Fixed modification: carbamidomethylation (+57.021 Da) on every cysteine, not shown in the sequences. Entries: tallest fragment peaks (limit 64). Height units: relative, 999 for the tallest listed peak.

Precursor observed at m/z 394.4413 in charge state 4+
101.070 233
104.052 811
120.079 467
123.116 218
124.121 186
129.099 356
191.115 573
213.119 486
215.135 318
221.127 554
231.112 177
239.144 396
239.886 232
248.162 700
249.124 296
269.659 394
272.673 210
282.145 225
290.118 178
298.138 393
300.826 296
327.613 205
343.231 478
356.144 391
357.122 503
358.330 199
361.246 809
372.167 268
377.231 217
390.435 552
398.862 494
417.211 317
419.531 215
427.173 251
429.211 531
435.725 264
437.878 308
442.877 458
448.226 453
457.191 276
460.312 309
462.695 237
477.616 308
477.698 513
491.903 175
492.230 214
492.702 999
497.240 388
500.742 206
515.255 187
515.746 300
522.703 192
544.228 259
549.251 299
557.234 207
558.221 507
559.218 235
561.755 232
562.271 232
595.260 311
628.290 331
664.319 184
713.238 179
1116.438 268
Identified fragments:
104.052 → immonium M
120.079 → immonium F
221.127 → a2
231.112 → b2-H2O
248.162 → y2
249.124 → b2
290.118 → internal-SAM
298.138 → internal-APE
343.231 → y3-H2O
361.246 → y3
417.211 → b4
460.312 → y4
515.255 → y9 2+
628.290 → y11 2+
713.238 → b6
Likeliest peptide: TFAPEEISAMVLTK and a calcium ion in place of two protons (+37.947 Da), position not fixed by the fragments (90%)
From protein: Endoplasmic reticulum chaperone BiP (HSPA5, P11021); Taxon: Homo sapiens; Measured neutral mass: 1573.736 Da

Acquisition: Organism: Homo sapiens. Experimental condition: strain: HepaRG; material: differentiated HepaRG cells. Enzyme: trypsin. The instrument used was 6550 iFunnel Q-TOF LC/MS.